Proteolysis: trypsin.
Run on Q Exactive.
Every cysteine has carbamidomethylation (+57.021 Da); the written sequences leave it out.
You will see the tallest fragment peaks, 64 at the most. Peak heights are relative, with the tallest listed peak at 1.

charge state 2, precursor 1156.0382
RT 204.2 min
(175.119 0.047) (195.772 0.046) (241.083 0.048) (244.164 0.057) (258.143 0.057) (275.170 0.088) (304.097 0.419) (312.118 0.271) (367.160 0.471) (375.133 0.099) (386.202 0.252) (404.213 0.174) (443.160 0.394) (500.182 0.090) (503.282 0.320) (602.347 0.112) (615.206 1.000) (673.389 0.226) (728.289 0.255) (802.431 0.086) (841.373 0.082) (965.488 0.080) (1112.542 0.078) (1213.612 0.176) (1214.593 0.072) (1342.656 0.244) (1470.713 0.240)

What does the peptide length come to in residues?
The peptide has 20 residues.

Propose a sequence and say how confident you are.
[Gln->pyro-Glu]-QEAMGDLIQETFYEAVVEQK (prob. 99%)

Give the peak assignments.
b2 = 241.083 | y2-NH3 = 258.143 | y2 = 275.170 | int MGD = 304.097 | b3 = 312.118 | int AMGD = 375.133 | y3-H2O = 386.202 | y3 = 404.213 | b4 = 443.160 | b5 = 500.182 | y4 = 503.282 | y5 = 602.347 | b6 = 615.206 | y6 = 673.389 | b7 = 728.289 | y7 = 802.431 | b8 = 841.373 | y8 = 965.488 | y9 = 1112.542 | y10 = 1213.612 | y11 = 1342.656 | y12 = 1470.713

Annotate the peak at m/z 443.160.
m/z 443.160 is labelled b4, which refers to the first 4 residues (QEAM), charge 1+.

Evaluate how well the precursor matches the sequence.
Expected m/z 1156.0436; deviation -4.6 ppm.

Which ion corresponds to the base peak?
m/z 615.206 = b6; the first 6 residues (QEAMGD), charge 1+.